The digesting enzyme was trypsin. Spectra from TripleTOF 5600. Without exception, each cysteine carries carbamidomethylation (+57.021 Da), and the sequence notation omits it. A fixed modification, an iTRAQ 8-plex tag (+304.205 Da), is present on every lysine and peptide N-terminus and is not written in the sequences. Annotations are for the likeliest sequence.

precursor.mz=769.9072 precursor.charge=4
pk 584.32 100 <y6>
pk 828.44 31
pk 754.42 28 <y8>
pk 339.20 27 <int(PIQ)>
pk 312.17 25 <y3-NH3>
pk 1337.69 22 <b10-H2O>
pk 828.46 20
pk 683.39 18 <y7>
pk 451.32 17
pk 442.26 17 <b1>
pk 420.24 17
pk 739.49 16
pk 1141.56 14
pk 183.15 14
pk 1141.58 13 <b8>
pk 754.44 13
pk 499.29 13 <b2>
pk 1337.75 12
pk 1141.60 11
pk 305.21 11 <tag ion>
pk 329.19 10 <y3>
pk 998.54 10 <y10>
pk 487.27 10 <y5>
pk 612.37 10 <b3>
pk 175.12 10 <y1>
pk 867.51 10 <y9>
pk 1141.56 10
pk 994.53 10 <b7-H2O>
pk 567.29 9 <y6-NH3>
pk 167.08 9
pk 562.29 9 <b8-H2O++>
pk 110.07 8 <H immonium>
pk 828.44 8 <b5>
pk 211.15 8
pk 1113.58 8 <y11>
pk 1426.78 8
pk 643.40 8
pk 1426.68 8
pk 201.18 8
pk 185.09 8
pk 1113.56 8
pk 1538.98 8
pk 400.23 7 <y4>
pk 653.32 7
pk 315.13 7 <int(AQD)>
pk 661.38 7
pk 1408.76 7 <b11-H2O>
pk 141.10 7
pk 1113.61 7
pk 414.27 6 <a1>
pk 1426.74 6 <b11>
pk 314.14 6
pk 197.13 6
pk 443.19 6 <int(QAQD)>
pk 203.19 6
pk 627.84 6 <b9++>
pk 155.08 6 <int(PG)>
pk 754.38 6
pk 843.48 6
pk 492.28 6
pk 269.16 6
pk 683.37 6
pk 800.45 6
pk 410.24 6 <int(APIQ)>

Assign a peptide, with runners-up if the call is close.
HGLSEPSEITAPIQAQDMIAVPSAPGR, confident

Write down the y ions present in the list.
y1, y3, y4, y5, y6, y7, y8, y9, y10 and y11.